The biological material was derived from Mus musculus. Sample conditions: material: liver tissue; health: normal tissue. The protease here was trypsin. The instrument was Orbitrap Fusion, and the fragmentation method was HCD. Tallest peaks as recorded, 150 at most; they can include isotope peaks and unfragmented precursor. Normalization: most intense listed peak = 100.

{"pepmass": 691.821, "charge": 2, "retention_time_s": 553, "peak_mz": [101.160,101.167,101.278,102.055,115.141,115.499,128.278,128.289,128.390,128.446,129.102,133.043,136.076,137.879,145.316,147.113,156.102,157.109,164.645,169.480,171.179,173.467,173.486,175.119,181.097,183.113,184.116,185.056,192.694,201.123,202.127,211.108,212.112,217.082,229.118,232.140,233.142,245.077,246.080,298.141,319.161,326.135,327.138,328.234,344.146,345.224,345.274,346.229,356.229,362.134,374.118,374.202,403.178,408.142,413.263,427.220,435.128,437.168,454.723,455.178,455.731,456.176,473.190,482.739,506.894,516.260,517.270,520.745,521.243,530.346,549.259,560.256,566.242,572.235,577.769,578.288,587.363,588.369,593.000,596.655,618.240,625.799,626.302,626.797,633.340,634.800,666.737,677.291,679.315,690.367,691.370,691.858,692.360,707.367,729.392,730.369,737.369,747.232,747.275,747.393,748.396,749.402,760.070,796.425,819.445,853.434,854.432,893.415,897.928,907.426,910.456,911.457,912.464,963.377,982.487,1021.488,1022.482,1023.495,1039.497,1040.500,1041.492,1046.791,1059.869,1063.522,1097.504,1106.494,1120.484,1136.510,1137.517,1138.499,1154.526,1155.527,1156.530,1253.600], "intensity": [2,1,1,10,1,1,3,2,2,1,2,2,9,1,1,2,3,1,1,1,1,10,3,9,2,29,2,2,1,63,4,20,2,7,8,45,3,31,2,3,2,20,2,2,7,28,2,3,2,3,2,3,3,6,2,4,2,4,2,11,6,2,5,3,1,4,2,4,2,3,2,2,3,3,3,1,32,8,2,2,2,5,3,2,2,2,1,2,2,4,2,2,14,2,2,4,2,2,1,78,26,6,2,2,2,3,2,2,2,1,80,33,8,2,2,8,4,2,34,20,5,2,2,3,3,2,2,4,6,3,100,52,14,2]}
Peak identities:
| m/z | ion |
|---|---|
| 175.12 | y(1) |
| 232.14 | y(2) |
| 345.22 | y(3) |
| 587.36 | y(4) |
| 747.39 | y(5) |
| 374.20 | y(5)^2 |
| 910.46 | y(6) |
| 455.73 | y(6)^2 |
| 1039.50 | y(7) |
| 1154.53 | y(8) |
| 577.77 | y(8)^2 |
| 1253.60 | y(9) |
| 229.12 | b(2) |
| 344.15 | b(3) |
| 473.19 | b(4) |
| 157.11 | y(1)-H2O |
| 730.37 | y(5)-NH3 |
| 1021.49 | y(7)-H2O |
| 1136.51 | y(8)-H2O |
| 211.11 | b(2)-H2O |
| 326.14 | b(3)-H2O |
| 455.18 | b(4)-H2O |
| 618.24 | b(5)-H2O |
| 102.06 | a(1) |
| 201.12 | a(2) |
| 217.08 | internal DE-CO |
| 245.08 | internal DE |
| 328.23 | internal K[+114.0429]I-CO |
| 356.23 | internal K[+114.0429]I |
| 403.18 | internal C[+57.0215]K[+114.0429] |
| 408.14 | internal DEY |
| 516.26 | internal C[+57.0215]K[+114.0429]I |
| 566.24 | internal YC[+57.0215]K[+114.0429] |
| 133.04 | imm(C(cam)) |
| 136.08 | imm(Y) |
| 202.13 | a(2) iso1 |
| 212.11 | b(2)-H2O iso1 |
| 233.14 | y(2) iso1 |
| 246.08 | internal DE iso1 |
| 327.14 | b(3)-H2O iso1 |
| 346.23 | y(3) iso1 |
| 588.37 | y(4) iso1 |
| 748.40 | y(5) iso1 |
| 749.40 | y(5) iso2 |
| 911.46 | y(6) iso1 |
| 912.46 | y(6) iso2 |
| 1022.48 | y(7)-H2O iso1 |
| 1040.50 | y(7) iso1 |
| 1155.53 | y(8) iso1 |
| 1156.53 | y(8) iso2 |
Suggested sequence: EVDEYC[+57.0215]K[+114.0429]IGR
Conf.: near certain, 99%
Bond coverage: 9 of 9; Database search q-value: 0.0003; Protein: Sorbitol dehydrogenase (Sord, Q64442); Protein positions: 101-110; Observed mass: 1381.627 Da